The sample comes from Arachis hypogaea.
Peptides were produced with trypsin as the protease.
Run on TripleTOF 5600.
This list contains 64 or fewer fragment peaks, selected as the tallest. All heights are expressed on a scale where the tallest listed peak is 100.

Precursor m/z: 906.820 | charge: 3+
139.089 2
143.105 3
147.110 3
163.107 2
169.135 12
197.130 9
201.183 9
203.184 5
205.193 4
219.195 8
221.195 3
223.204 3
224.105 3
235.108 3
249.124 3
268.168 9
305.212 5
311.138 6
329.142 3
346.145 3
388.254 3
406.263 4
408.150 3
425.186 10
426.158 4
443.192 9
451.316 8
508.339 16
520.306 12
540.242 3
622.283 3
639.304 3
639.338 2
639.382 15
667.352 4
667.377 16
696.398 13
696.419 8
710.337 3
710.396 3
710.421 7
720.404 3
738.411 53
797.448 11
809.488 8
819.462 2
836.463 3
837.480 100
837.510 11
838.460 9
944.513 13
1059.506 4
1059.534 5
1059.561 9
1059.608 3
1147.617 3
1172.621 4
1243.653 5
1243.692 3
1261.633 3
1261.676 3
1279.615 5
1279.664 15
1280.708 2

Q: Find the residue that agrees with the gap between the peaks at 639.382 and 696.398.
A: It works out to 57.016, which fits glycine (G) (residue mass 57.021).

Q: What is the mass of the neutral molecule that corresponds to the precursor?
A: 2717.438 Da, calculated as (m/z − 1.00728) × 3.

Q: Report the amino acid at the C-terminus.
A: Lysine [K].

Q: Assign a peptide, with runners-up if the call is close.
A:
  [iTRAQ8plex]-TNFAVPSGSNPVAIDFTGMGK[iTRAQ8plex] (prob. 99%)

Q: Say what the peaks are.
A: 837.480 = b5 | 738.411 = b4 | 508.339 = y2 | 667.377 = b3 | 639.382 = y3 | 1279.664 = b10 | 944.513 = y6 | 696.398 = y4 | 520.306 = b2 | 169.135 = internal VP-CO | 797.448 = y5 | 443.192 = internal PSGSN | 197.130 = internal VP | 268.168 = internal AVP | 451.316 = y1 | 809.488 = a5 | 1243.653 = y9 | 1059.534 = y7 | 305.212 = whole tag | 1172.621 = y8 | 406.263 = b1 | 540.242 = internal PSGSNP | 720.404 = y11²⁺ | 1261.633 = b10-H2O | 249.124 = internal FT | 1147.617 = b9-H2O | 819.462 = b5-H2O

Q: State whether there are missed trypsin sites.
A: It has none.

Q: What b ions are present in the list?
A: b1, b2, b3, b4, b5 and b10.